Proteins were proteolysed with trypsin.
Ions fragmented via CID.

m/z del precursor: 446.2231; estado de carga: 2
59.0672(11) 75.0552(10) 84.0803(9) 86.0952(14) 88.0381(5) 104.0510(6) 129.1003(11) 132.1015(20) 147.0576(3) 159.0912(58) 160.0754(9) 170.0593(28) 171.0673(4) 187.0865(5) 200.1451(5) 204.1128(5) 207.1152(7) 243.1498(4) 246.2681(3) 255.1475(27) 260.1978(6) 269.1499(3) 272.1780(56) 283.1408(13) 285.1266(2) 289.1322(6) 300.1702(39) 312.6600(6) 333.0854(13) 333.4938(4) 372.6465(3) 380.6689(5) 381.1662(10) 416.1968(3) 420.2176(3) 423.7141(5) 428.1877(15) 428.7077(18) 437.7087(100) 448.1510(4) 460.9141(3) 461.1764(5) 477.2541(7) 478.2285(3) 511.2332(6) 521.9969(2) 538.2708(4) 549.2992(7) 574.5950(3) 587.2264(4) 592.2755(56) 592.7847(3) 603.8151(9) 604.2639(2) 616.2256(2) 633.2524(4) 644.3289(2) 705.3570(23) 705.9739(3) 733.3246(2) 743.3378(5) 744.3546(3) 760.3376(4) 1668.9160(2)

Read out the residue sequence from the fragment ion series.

Precursor m/z 446.2231, charge 2+, neutral mass 890.432 Da.

y ladder (C-terminus first), start = water + proton (19.018):
y1 132.1015: +113.0837 = L/I
y2 260.1978: +128.0963 = K
y4 477.2541: +217.0563 = a mass that would fit C(+57.02) + G
y5 592.2755: +115.0214 = D
y6 705.3570: +113.0815 = L/I
Beyond the last y ion, up to the whole peptide (MH+): 186.08 = W

Beginning at a proton (1.007), read the b ions from the N-terminus:
b2 300.1702: +299.1629 = a mass that would fit L/I + W
b(n) 760.3376: +460.1674 = a gap, not read here
From the final b ion to the full peptide (MH+, water subtracted): 113.09 = L/I

These singly charged ions give only part of the sequence: WLD(217.0563 Da)KL. L = Leu or Ile.

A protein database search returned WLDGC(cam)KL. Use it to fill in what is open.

- GC(cam): calculated 217.052, observed 217.0563
Peptide mass: 890.432 Da (calculated).

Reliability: good
Explained peaks:
437.71: precursor-NH3++
159.09: imm(W)
272.18: a2
592.28: y5
300.17: b2
705.36: y6
132.10: y1
86.10: imm(L/I)
333.09: internal-DGC(cam)
84.08: imm(K-NH3)
477.25: y4
289.13: internal-C(cam)K
260.20: y2
88.04: imm(D)
380.67: b6++
760.34: b6